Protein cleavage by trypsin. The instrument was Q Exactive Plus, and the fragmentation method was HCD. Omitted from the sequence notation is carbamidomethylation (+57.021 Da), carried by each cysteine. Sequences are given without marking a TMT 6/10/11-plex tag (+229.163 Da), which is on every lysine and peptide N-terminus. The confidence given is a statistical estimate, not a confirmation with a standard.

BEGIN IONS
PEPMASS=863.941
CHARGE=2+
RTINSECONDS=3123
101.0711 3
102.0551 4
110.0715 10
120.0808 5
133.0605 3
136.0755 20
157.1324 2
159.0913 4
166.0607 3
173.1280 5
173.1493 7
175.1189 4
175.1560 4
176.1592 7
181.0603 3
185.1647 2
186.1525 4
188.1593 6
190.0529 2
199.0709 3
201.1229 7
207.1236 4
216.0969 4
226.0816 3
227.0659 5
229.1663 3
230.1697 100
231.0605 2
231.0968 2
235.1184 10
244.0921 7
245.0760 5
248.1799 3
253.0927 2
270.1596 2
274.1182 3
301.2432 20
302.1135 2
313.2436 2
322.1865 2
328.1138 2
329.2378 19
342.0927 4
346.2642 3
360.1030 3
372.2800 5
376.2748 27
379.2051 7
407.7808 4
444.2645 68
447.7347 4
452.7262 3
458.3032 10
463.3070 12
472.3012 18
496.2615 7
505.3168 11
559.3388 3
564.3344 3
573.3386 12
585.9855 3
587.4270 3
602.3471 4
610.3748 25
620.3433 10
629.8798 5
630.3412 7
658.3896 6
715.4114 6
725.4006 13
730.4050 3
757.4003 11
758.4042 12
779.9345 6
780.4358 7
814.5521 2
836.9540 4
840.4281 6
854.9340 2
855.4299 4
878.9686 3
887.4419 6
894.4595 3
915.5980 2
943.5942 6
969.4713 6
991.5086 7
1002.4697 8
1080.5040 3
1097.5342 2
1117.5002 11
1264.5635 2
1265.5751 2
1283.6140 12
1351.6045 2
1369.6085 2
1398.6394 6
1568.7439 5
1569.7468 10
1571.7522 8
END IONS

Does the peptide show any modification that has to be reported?
Modified: yes (deamidation on N6).

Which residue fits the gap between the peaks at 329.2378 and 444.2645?
It works out to 115.0267, which fits aspartate (D) (residue mass 115.0269).

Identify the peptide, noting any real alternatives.
VDWQEN[Deamidated]DFSK, probability 90%

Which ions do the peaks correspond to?
101.0711 (Q immonium), 102.0551 (E immonium), 120.0808 (F immonium), 159.0913 (W immonium), 230.1697 (cleaved tag), 301.2432 (a1), 329.2378 (b1), 342.0927 (int(EN[Deamidated]D-H2O)), 360.1030 (int(EN[Deamidated]D)), 376.2748 (y1), 444.2645 (b2), 463.3070 (y2), 602.3471 (a3), 610.3748 (y3), 630.3412 (b3), 725.4006 (y4), 730.4050 (a4), 758.4042 (b4), 840.4281 (y5), 854.9340 (precursor-H2O 2+), 855.4299 (precursor-NH3 2+), 887.4419 (b5), 969.4713 (y6), 1002.4697 (b6), 1080.5040 (y7-NH3), 1097.5342 (y7), 1117.5002 (b7), 1264.5635 (b8), 1265.5751 (b8 isotope), 1283.6140 (y8), 1351.6045 (b9), 1398.6394 (y9)

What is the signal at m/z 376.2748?
m/z 376.2748 is labelled y1, which refers to the last residue (K), charge 1+.

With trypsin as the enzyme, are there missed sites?
Missed cleavages: none.

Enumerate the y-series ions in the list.
y1, y2, y3, y4, y5, y6, y7, y8 and y9.

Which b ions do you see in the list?
b1, b2, b3, b4, b5, b6, b7, b8 and b9.